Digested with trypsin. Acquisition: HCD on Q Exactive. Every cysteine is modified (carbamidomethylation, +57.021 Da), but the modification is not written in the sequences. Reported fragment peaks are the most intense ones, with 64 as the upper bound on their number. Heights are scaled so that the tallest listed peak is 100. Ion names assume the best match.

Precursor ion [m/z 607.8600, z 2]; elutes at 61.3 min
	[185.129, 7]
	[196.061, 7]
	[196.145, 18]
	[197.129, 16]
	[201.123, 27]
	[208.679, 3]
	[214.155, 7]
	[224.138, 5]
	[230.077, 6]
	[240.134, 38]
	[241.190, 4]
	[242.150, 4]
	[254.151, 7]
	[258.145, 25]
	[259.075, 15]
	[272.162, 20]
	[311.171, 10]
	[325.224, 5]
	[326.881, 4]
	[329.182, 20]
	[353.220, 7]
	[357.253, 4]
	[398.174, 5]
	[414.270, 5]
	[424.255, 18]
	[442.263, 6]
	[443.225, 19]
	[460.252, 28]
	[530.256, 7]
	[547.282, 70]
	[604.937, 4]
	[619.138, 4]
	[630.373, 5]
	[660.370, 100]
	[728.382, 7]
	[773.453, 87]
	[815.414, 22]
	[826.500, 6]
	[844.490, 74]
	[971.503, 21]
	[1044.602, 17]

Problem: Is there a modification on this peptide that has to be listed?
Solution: No.

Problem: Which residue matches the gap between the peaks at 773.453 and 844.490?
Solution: The step is 71.037; alanine (A) has residue mass 71.037 and matches it.

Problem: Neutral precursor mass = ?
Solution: Computed: 1213.705 Da. Method: (m/z − 1.00728) × 2.

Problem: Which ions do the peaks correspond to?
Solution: y4 at 460.25 | y5 +S at 547.28 | y6 +L at 660.37 | y7 +I at 773.45 | y8 +A at 844.49 | y10 +SL at 1044.60 | b3 +GIS at 258.15 | b5 +LA at 442.26 | y4-NH3 at 443.23 | y5-NH3 at 530.26 | b3-H2O at 240.13 | b4-H2O at 353.22 | b5-H2O at 424.26 | a5 at 414.27 | internal LA at 185.13 | internal IS at 201.12 | internal SLA-H2O at 254.15 | internal SLA at 272.16

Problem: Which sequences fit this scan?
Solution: GISLAILSPTSR
Assignment confidence: 99%

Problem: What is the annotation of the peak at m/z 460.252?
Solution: The identity of the m/z 460.252 peak is y4: the last 4 residues (PTSR), charge 1+.